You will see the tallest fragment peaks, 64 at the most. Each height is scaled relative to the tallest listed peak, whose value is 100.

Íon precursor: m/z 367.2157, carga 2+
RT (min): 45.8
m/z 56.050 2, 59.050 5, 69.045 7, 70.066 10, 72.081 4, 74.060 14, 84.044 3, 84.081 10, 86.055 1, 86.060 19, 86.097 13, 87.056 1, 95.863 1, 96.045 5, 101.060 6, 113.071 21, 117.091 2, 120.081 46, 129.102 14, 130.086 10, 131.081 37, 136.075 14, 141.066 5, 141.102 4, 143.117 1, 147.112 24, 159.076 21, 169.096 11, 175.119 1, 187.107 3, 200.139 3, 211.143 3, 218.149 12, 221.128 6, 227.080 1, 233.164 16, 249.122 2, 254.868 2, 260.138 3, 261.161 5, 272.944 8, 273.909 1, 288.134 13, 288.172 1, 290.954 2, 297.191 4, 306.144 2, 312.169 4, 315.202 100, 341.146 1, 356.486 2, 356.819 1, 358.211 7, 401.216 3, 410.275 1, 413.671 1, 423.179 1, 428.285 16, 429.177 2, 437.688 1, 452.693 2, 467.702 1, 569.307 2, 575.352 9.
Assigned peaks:
- 70.066: P immonium
- 74.060: T immonium
- 84.081: K-NH3 immonium
- 86.097: L/I immonium
- 120.081: F immonium
- 129.102: y1-H2O
- 130.086: y1-NH3
- 131.081: a2
- 141.066: b2-H2O
- 141.102: internal PA-CO
- 147.112: y1
- 159.076: b2
- 169.096: internal PA
- 200.139: y2-H2O
- 211.143: internal LP
- 218.149: y2
- 221.128: internal TF-CO
- 233.164: internal FL-CO
- 249.122: internal TF
- 261.161: internal FL
- 288.134: b3-H2O
- 297.191: y3-H2O
- 306.144: b3
- 315.202: y3
- 358.211: prec-H2O++
- 401.216: b4-H2O
- 410.275: y4-H2O
- 428.285: y4
- 569.307: b6-H2O
- 575.352: y5
Suggested sequence: GTFLPAK (confident)
PTMs: none
Formula: C35H56N8O9
Matched intensity: 76%
From protein: Probable nitronate monooxygenase (BATR1942_13470, A0ABN3ZDC5)
Protein positions: 180-186

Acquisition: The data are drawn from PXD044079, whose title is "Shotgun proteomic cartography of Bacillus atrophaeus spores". Origin (species): Bacillus atrophaeus ATCC 9372. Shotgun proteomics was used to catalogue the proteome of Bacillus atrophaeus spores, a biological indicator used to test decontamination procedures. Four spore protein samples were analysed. Sample details: strain: ATCC 9372; material: spores; extract: SDS-PAGE single band, trypsin digest. Digestion of the proteins employed trypsin. Acquisition was done on Q Exactive HF.